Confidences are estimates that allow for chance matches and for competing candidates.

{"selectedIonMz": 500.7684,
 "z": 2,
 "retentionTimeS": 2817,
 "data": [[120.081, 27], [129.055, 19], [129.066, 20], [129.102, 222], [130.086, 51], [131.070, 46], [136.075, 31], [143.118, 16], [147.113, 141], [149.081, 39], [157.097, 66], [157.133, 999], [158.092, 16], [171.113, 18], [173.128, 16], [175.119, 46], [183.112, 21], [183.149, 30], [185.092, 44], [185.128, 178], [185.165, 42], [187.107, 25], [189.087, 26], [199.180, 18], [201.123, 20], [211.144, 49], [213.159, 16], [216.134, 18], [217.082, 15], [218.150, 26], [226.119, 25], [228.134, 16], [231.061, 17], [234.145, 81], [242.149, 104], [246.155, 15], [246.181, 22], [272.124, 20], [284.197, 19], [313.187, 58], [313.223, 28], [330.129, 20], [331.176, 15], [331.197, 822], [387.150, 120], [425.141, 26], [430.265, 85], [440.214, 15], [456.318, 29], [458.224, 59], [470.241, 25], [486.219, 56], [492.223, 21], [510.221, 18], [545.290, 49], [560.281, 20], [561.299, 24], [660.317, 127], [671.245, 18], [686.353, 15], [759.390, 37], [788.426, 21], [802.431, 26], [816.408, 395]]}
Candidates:
- AIGVDDVPSK (confidence 0.99)
PTMs: none
Monoisotopic mass: 999.5237 Da
Error: -1.4 ppm
Explained intensity: 78%
Protein match: D-3-phosphoglycerate dehydrogenase (AXG93_1333s1150, A0A176WQX5)
Species: Marchantia polymorpha
Neutral mass: 999.522 Da
Identified fragments: 129.102 is y1-H2O; 130.086 is y1-NH3; 143.118 is IG-CO internal; 147.113 is y1; 157.097 is GV internal; 157.133 is a2; 171.113 is IG internal; 185.092 is PS internal; 185.128 is b2; 216.134 is y2-H2O; 231.061 is DD internal; 234.145 is y2; 242.149 is b3; 272.124 is GVD internal; 313.187 is y3-H2O; 330.129 is VDD internal; 331.197 is y3; 387.150 is GVDD internal; 430.265 is y4; 545.290 is y5; 660.317 is y6; 759.390 is y7; 816.408 is y8

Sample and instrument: In terms of species, the sample is from Marchantia polymorpha. The enzyme used for digestion was trypsin. Note that the data were acquired on Orbitrap Exploris 480 with HCD fragmentation.